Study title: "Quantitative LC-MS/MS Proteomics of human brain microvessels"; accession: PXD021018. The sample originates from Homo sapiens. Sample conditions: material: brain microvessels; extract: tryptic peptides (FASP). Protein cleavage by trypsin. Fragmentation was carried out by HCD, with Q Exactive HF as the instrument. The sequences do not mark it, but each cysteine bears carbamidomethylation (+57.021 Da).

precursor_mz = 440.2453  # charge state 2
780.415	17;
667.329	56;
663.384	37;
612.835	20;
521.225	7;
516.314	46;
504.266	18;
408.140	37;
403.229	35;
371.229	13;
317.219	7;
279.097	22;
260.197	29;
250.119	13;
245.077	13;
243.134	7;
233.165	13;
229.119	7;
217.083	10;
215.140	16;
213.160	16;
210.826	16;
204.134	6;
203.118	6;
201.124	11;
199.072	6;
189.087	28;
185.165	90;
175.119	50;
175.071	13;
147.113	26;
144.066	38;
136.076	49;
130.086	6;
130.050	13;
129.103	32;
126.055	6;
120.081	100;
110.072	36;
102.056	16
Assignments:
| m/z | ion |
|---|---|
| 147.113 | y1 |
| 260.197 | y2 |
| 504.266 | y4 |
| 667.329 | y5 |
| 780.415 | y6 |
| 213.160 | b2 |
| 129.103 | y1-H2O |
| 130.086 | y1-NH3 |
| 371.229 | y3-H2O |
| 185.165 | a2 |
| 408.140 | internal-YDE |
| 521.225 | internal-LYDE |
| 102.056 | immonium E |
| 136.076 | immonium Y |
Peptide matches:
  VLYDEIK: 0.50
  VLYDELK: 0.50
I/L variants: identical fragment masses.